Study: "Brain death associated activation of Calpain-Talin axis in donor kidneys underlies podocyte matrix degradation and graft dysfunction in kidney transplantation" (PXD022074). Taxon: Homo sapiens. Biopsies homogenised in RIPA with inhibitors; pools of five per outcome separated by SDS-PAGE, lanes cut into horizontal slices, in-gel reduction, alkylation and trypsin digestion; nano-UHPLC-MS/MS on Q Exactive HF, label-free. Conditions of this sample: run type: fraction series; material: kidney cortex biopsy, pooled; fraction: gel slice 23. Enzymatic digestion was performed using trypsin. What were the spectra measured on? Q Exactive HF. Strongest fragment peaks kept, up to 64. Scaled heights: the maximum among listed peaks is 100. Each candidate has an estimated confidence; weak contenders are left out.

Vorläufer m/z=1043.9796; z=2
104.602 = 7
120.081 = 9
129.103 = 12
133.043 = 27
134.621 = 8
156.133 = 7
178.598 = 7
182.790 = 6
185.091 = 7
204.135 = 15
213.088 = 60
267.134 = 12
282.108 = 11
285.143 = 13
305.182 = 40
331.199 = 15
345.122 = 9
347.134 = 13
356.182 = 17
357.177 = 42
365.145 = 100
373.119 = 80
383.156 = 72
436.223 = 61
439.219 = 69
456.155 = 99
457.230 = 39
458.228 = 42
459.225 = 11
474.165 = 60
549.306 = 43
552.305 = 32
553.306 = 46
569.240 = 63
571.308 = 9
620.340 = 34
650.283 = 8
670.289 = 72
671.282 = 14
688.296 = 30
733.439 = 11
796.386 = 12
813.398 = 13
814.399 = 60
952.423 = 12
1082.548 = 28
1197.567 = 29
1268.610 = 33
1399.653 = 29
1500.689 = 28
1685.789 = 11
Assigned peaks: {"204.135": "y_2 +GK", "305.182": "y_3 +T", "436.223": "y_4 +M", "549.306": "y_5 +L", "620.340": "y_6 +A", "733.439": "y_7 +L", "1082.548": "y_10 +SDF", "1197.567": "y_11 +D", "1268.610": "y_12 +A", "1399.653": "y_13 +M", "1500.689": "y_14 +T", "213.088": "b_2 +[+26.0157]-AD", "373.119": "b_3 +C[+57.0215]", "474.165": "b_4 +T", "688.296": "b_6 +IT", "129.103": "y_1-H2O", "456.155": "b_4-H2O", "569.240": "b_5-H2O", "670.289": "b_6-H2O", "185.091": "a_2", "345.122": "a_3", "120.081": "imm. F", "133.043": "imm. C(cam)"}
Peptide candidates:
- [+26.0157]-ADC[+57.0215]TITMADSDFLALMTGK [0.90]
PTMs: an acetaldehyde adduct on the N-terminus and carbamidomethylation on C3
Theoretical neutral mass: 2085.9421 Da
Precursor error: +1.2 ppm
Intensity explained: 55%
Taxon: Homo sapiens
Precursor neutral mass: 2085.945 Da